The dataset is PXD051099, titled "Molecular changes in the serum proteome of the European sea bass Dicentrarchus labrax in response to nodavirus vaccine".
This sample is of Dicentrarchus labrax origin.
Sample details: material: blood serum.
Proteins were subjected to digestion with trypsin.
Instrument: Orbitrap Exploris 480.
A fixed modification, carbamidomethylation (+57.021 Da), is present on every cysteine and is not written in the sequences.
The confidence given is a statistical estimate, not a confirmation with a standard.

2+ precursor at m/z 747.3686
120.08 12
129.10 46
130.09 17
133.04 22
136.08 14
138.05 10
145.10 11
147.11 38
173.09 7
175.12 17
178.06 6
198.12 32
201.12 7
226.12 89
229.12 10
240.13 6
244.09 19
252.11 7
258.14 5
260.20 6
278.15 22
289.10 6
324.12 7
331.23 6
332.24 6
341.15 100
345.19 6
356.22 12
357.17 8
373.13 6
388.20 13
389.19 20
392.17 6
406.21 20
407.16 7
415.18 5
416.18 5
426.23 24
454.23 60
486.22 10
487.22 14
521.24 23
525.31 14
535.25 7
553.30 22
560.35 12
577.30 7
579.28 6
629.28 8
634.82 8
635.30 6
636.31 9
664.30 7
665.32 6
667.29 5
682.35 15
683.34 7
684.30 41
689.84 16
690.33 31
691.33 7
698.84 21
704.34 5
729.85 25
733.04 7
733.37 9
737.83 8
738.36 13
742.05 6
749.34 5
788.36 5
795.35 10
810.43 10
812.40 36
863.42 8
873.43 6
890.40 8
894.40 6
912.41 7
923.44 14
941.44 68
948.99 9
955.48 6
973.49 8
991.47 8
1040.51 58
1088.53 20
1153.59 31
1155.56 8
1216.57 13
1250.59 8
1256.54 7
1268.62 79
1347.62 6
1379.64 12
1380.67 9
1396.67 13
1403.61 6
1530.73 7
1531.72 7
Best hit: PQDLVEKYDQMK
Assignment confidence: 99%
Mods: none
Theoretical neutral mass: 1492.7232 Da
Explained intensity: 71%
Taxon: Dicentrarchus labrax
Precursor neutral mass: 1492.723 Da
Cleavage: one end was not made by the enzyme
Peaks accounted for: 129.10 y1-18, 130.09 y1-17, 136.08 Y immonium, 147.11 y1, 198.12 a2, 201.12 int(DL-28), 226.12 b2, 229.12 int(DL), 244.09 int(QD), 278.15 y2, 324.12 b3-17, 341.15 b3, 388.20 y3-18, 389.19 y3-17, 406.21 y3, 407.16 int(YDQ), 426.23 a4, 454.23 b4, 521.24 y4, 535.25 int(KYDQ), 553.30 b5, 577.30 y9(2+), 634.82 y10(2+), 665.32 b6-17, 682.35 b6, 684.30 y5, 689.84 y11-18(2+), 690.33 y11-17(2+), 698.84 y11(2+), 738.36 prec-18(2+), 810.43 b7, 812.40 y6, 923.44 y7-18, 941.44 y7, 955.48 b8-18, 973.49 b8, 1040.51 y8, 1088.53 b9, 1153.59 y9, 1216.57 b10, 1250.59 y10-18, 1268.62 y10, 1347.62 b11, 1379.64 y11-17, 1396.67 y11